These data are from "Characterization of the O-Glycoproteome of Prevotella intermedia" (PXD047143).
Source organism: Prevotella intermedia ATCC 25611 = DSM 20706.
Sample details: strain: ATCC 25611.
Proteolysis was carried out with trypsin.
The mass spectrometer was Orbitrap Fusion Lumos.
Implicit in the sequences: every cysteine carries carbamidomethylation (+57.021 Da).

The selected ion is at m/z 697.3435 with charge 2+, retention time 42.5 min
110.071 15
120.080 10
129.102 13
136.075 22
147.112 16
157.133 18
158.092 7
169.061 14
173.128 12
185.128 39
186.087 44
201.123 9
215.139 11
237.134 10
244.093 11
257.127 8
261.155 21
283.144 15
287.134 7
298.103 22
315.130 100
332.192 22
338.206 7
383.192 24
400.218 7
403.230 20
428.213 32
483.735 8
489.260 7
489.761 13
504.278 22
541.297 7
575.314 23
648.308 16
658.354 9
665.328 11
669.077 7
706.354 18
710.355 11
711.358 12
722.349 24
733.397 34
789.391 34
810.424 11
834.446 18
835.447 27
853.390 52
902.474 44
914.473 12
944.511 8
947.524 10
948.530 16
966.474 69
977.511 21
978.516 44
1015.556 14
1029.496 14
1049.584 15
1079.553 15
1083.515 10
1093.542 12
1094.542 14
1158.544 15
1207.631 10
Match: ANEILM[+15.9949]MATAAGGK (confidence 50%); alternatively ANEILMM[+15.9949]ATAAGGK (confidence 50%)
Neutral mass: 1392.672 Da
Peaks accounted for (best match): 315.130 [b3]; 966.474 [y10]; 853.390 [y9]; 186.087 [b2]; 902.474 [y10-CH4SO]; 789.391 [y9-CH4SO]; 428.213 [b4]; 575.314 [y7]; 298.103 [b3-NH3]; 332.192 [y4]; 504.278 [y6]; 261.155 [y3]; 403.230 [y5]; 706.354 [y8]; 147.112 [y1]; 1079.553 [y11]; 1015.556 [y11-CH4SO]; 169.061 [b2-NH3]; 129.102 [y1-H2O]; 244.093 [internal NE]; 400.218 [a4]; 287.134 [a3]; 158.092 [a2]; 541.297 [b5]